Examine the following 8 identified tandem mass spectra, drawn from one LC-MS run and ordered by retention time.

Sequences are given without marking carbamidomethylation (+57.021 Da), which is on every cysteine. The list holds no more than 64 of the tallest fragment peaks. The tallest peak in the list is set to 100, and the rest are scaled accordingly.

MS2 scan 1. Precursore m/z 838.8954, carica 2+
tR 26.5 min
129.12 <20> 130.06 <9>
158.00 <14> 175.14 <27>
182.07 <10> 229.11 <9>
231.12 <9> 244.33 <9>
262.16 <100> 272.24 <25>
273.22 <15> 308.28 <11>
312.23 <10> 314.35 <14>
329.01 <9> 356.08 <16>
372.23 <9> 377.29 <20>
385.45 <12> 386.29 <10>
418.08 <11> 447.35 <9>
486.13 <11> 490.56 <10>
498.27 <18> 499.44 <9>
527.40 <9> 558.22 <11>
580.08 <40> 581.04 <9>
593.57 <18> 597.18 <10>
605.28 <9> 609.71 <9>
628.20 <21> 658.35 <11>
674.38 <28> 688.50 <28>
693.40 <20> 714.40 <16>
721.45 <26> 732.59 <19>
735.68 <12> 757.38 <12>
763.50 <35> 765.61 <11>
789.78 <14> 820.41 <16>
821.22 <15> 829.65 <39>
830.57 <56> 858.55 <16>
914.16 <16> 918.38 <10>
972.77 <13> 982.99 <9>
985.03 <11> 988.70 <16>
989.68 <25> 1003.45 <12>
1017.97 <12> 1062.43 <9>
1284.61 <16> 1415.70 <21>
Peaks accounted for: 175.14 y1 +R, 262.16 y2 +S, 377.29 y3 +D, 1003.45 y9, 674.38 b6, 1415.70 b13, 129.12 a1, 829.65 precursor-H2O++
Best match: REVSSDANVLNDDSR (0.90)
Intensity explained: 24%
Protein match: Riboflavin biosynthesis protein RibD (ribD, I7FD80)
Order taken from the database: R1-D6, A7-D12

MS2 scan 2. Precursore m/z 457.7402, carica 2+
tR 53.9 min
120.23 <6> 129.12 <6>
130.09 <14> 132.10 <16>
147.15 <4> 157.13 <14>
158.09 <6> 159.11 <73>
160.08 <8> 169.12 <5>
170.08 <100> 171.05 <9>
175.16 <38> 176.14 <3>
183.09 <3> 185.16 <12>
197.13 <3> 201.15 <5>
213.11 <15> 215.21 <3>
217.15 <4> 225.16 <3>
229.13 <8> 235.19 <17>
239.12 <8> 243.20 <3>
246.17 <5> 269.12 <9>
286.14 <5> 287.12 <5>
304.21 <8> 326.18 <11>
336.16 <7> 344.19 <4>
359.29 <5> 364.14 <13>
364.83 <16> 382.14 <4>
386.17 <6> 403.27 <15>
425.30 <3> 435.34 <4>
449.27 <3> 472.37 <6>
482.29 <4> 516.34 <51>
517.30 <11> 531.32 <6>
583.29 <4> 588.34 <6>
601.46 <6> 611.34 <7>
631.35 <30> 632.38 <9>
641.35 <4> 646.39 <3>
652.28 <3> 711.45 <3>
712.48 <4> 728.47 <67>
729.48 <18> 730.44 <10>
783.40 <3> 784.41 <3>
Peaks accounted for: 175.16 y1 +R, 304.21 y2 +E, 403.27 y3 +V, 516.34 y4 +I, 631.35 y5 +D, 728.47 y6 +P, 364.83 y6++, 611.34 b5, 157.13 y1-H2O, 286.14 y2-H2O, 287.12 y2-NH3, 711.45 y6-NH3, 517.30 y4 M+1, 632.38 y5 M+1, 729.48 y6 M+1
Best match: WPDIVER (0.99)
Intensity explained: 39%
Protein match: Pyridine nucleotide-disulfide oxidoreductase dimerization region (gorA, I7G0D4)
Order taken from the database: none

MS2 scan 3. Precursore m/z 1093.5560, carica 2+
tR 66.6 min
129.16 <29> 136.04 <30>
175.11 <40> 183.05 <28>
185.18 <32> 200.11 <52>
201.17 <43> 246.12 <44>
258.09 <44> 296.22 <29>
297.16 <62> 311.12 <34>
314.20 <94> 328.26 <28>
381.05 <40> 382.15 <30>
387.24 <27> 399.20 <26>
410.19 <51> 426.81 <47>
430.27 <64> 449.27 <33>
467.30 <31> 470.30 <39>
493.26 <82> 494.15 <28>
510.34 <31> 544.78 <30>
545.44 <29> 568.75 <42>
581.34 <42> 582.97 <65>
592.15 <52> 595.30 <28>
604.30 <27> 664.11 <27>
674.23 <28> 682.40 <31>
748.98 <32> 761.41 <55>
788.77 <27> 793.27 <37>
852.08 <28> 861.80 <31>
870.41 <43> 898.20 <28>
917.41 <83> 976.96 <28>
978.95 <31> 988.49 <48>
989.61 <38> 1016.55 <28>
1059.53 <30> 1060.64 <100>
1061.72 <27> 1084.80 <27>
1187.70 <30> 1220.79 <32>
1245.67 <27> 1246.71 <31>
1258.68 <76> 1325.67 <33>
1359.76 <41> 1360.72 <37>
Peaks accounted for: 175.11 y1 +R, 246.12 y2 +A, 430.27 y4 +AI, 545.44 y5 +D, 674.23 y6 +E, 761.41 y7 +S, 917.41 y9 +GV, 988.49 y10 +A, 1059.53 y11 +A, 1187.70 y12 +Q, 1258.68 y13 +A, 1359.76 y14 +T, 200.11 b2 +QA, 314.20 b3 +N, 183.05 b2-NH3, 296.22 b3-H2O, 297.16 b3-NH3, 410.19 b4-NH3, 510.34 b5-H2O, 399.20 a4, 1084.80 precursor-H2O++, 989.61 y10 M+1, 1360.72 y14 M+1
Best match: QANLTVAETAQAAGVSEDAIAR (0.99)
Intensity explained: 41%
Order taken from the database: Q1-A2, L4-E8, G14-V15, A19-I20

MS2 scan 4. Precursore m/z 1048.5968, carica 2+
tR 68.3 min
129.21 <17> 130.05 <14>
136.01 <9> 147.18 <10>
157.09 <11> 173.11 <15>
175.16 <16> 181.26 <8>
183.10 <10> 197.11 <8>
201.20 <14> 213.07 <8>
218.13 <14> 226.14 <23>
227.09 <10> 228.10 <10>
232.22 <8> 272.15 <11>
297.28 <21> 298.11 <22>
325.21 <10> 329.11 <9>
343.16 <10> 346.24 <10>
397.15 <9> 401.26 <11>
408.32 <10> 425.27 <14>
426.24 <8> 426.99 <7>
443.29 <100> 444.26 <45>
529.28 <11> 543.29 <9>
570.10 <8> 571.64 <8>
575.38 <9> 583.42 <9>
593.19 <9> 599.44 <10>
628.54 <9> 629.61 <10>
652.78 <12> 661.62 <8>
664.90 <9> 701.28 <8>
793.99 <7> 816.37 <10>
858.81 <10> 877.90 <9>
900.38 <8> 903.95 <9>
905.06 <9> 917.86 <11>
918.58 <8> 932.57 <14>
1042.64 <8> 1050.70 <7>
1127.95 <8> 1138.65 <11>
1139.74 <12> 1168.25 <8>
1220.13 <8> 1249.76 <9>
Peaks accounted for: 147.18 y1 +K, 218.13 y2 +A, 346.24 y3 +Q, 443.29 y4 +P, 599.44 y6 +GV, 201.20 b2 +TV, 272.15 b3 +A, 343.16 b4 +A, 129.21 y1-H2O, 425.27 y4-H2O, 183.10 b2-H2O, 325.21 b4-H2O, 900.38 b9-NH3, 173.11 a2
Best match: TVAAAVFTRPEIAAVGVPQAK (0.98)
Intensity explained: 32%
Protein match: NAD(P)H dehydrogenase (quinone) (MSMEG_1735, A0QT69)
Order taken from the database: T1-V2, A5-V15, G16-V17

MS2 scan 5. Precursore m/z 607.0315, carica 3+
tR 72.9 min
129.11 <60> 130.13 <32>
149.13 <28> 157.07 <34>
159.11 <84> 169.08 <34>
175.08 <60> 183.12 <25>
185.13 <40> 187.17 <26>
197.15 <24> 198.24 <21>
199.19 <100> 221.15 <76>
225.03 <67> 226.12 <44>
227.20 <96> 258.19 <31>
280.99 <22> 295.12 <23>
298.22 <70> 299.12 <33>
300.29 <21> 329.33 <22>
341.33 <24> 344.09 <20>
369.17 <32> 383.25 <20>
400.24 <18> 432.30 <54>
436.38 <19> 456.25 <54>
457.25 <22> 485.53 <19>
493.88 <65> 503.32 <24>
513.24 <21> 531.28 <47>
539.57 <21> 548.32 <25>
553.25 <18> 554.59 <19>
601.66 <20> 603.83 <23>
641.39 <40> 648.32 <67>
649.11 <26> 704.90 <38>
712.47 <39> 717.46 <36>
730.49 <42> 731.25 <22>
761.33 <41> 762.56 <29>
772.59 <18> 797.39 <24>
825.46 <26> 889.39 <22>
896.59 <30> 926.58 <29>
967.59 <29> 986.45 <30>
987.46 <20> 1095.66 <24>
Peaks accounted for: 175.08 y1 +R, 456.25 y4 +PSP, 641.39 y6 +GK, 712.47 y7 +A, 825.46 y8 +L, 896.59 y9 +A, 967.59 y10 +A, 1095.66 y11 +Q, 548.32 y11++, 648.32 y13++ +AE, 704.90 y14++ +L, 761.33 y15++ +L, 797.39 y16++ +A, 227.20 b2 +LL, 298.22 b3 +A, 554.59 b11++, 157.07 y1-H2O, 603.83 y12-H2O++, 199.19 a2, 457.25 y4 M+1
Best match: LLALLAEQAALAGKPSPR (0.99)
Intensity explained: 38%
Protein match: RecBCD enzyme subunit RecD (recD, A0QS28)
Order taken from the database: A6-E7, G13-K14, P15-P17

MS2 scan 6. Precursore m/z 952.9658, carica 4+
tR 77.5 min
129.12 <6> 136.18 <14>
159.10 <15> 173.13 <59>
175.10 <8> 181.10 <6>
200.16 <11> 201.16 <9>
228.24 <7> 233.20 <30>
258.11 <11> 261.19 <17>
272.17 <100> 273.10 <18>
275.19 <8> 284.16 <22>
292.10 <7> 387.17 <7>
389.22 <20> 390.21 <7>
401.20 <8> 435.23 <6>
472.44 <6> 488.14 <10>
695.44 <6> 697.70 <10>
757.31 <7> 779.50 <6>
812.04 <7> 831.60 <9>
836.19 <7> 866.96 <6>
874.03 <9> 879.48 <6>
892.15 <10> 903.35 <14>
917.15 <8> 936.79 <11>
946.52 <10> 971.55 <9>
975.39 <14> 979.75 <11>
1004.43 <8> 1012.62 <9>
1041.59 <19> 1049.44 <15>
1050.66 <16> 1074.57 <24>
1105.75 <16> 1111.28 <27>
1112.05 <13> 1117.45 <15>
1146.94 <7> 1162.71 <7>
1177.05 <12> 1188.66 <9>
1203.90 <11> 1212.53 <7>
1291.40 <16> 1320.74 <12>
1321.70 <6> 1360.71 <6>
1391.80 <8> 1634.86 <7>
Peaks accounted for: 175.10 y1 +R, 272.17 y2 +P, 401.20 y3 +E, 831.60 y7, 946.52 y17++, 1004.43 y18++ +D, 879.48 y24+++, 389.22 b8++, 1320.74 b13, 1391.80 b14 +A, 1212.53 b35+++, 1321.70 b13 M+1
Best match: AAKDGGYNVTVPFAPGRTDASQENTDVESFAVLEPR (0.90)
Intensity explained: 24%
Protein match: Catalase-peroxidase 2 (katG2, A0QXX7)
Order taken from the database: A1-N8, V9-P12, P15-T18, A20-S29, F30-L33

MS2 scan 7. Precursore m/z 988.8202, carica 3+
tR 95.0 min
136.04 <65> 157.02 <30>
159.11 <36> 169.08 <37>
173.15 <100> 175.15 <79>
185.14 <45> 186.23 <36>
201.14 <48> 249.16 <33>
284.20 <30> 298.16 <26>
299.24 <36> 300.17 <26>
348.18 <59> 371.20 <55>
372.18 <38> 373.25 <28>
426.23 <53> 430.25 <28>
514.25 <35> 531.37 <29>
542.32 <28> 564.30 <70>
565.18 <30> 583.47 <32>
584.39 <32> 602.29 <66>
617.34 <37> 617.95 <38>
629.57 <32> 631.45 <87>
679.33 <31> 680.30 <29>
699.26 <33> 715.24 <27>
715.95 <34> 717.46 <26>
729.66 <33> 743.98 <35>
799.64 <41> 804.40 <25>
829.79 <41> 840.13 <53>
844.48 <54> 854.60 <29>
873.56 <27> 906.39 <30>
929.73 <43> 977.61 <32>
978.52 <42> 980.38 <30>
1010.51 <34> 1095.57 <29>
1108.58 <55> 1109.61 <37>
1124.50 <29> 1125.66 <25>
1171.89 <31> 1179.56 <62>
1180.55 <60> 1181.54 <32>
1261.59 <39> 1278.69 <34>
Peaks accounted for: 175.15 y1 +R, 564.30 y4 +IFE, 679.33 y5 +D, 906.39 y7 +NL, 977.61 y8 +A, 1108.58 y9 +M, 1179.56 y10 +A, 1278.69 y11 +V, 804.40 y15++, 201.14 b2 +TV, 348.18 b3 +F, 542.32 b5 +GH, 1010.51 b9, 1124.50 b11 +GG, 1261.59 b12 +H, 631.45 b12++, 729.66 b14++ +PV, 173.15 a2, 136.04 Y immonium, 565.18 y4 M+1, 1109.61 y9 M+1, 1125.66 b11 M+1
Best match: TVFGHGYTFGGHPVSAAVAMANLDIFER (0.99)
Intensity explained: 40%
Order taken from the database: T1-V2, G4-H5, G6-F9, S15-A17, N22-L23, I25-E27

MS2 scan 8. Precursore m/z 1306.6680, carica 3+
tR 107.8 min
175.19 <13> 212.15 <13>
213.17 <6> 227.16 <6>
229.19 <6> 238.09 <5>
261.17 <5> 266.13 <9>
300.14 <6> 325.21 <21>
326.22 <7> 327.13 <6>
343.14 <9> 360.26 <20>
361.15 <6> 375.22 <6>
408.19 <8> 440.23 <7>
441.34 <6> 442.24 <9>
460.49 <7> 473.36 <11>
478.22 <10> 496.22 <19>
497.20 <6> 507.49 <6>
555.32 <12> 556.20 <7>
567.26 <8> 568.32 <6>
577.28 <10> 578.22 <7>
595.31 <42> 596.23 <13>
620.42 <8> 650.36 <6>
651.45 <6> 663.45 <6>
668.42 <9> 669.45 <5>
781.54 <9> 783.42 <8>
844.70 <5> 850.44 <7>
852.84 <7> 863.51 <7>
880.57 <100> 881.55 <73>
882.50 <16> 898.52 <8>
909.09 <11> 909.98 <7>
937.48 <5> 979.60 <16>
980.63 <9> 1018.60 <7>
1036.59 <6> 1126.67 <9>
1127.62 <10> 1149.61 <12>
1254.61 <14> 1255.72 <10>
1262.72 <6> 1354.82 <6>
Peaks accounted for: 175.19 y1 +R, 360.26 y3 +GQ, 473.36 y4 +L, 620.42 y5 +F, 783.42 y6 +Y, 880.57 y7 +P, 979.60 y8 +V, 1126.67 y9 +F, 1254.61 y10 +Q, 266.13 b3 +AGH, 496.22 b5 +TE, 595.31 b6 +V, 850.44 b9 +PSA, 937.48 b10 +S, 1036.59 b11 +V, 1149.61 b12 +I, 1262.72 b13 +L, 909.09 b18++, 343.14 y3-NH3, 863.51 y7-NH3, 478.22 b5-H2O, 577.28 b6-H2O, 1018.60 b11-H2O, 238.09 a3, 567.26 a6, 361.15 y3 M+1, 497.20 b5 M+1, 596.23 b6 M+1, 980.63 y8 M+1, 1255.72 y10 M+1
Best match: AGHTEVPSASVILDDPNLLFVNAGM(+15.99)VQFVPYFLGQR (0.99)
Intensity explained: 56%
Protein match: Alanine--tRNA ligase (alaS, A0QWQ4)
Order taken from the database: A1-H3, T4-E5, P7-A9, D14-L18, L19-V26, G34-Q35

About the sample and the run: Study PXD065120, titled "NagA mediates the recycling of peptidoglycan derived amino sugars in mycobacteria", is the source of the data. The sample was obtained from Mycolicibacterium smegmatis. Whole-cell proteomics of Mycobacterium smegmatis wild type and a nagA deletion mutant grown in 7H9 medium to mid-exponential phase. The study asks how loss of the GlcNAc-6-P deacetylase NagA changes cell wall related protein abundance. Experimental condition: material: whole cells; medium: Middlebrook 7H9; time: mid-exponential phase (OD600 0.8); genotype: wild type. Proteins were cut into peptides with trypsin. Instrument: Orbitrap Fusion. Fragment tolerance: 0.5 m/z.